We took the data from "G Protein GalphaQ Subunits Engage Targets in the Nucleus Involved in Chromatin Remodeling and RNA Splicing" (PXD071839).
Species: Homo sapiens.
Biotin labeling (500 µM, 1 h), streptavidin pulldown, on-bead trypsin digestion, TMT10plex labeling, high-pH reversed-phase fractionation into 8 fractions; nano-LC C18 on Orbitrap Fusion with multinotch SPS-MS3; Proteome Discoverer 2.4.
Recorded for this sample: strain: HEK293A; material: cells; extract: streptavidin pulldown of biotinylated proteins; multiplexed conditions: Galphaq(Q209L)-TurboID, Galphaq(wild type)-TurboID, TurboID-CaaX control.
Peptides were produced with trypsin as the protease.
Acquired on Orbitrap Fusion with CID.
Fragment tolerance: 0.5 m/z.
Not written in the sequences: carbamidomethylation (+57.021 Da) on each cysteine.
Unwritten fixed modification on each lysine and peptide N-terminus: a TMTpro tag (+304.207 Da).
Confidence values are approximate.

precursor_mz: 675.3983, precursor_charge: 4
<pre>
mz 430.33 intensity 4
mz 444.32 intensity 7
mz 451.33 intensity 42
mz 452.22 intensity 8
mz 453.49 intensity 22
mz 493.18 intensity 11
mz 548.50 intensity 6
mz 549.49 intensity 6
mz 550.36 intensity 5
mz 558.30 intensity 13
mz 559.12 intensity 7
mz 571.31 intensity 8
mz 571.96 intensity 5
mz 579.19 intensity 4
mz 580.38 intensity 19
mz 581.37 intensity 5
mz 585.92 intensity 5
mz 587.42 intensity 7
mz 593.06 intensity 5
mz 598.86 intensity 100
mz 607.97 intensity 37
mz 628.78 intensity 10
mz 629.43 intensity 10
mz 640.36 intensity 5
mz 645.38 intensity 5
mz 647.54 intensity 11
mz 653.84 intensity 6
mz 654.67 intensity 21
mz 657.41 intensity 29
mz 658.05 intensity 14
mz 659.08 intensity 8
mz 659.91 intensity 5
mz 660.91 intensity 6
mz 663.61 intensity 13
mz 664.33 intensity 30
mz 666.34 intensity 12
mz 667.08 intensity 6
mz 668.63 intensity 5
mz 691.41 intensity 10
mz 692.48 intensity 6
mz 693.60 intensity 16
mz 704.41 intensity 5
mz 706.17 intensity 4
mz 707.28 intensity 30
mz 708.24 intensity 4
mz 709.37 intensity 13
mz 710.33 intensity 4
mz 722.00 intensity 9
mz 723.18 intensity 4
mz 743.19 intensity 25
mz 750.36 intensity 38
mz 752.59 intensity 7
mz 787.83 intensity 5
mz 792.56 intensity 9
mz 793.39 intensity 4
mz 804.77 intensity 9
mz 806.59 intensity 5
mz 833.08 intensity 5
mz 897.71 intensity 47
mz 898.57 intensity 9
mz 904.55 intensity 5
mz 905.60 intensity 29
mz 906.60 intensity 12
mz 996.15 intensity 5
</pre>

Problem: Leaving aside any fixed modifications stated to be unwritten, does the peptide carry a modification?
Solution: No modification to report.

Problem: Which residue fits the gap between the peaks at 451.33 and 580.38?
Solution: The gap comes to 129.05. The residue that fits is glutamate (E), residue mass 129.04.

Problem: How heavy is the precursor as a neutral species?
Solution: Applying (m/z − 1.00728) × 4 yields 2697.564 Da.

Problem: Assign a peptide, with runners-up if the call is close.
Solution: SAIDLTPIVVEDKEEK (99%)

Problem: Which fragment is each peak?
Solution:
y1: 451.33
y1+i: 452.22
b8(2+) or b3-H2O: 558.30
y2: 580.38
y2+i: 581.37
y10(3+) or b9-H2O(2+): 598.86
b9(2+): 607.97
b10(2+): 657.41
b4: 691.41
y6(2+): 693.60
y3: 709.37
y3+i: 710.33
b11(2+): 722.00
y7(2+): 743.19
y8(2+): 792.56
y10(2+): 897.71
b6: 905.60
b6+i: 906.60

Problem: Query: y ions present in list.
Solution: y1, y2, y3, y6, y7, y8 and y10.

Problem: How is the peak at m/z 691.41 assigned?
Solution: The peak at m/z 691.41 is assigned to b4, which represents the first 4 residues (SAID), charge 1+.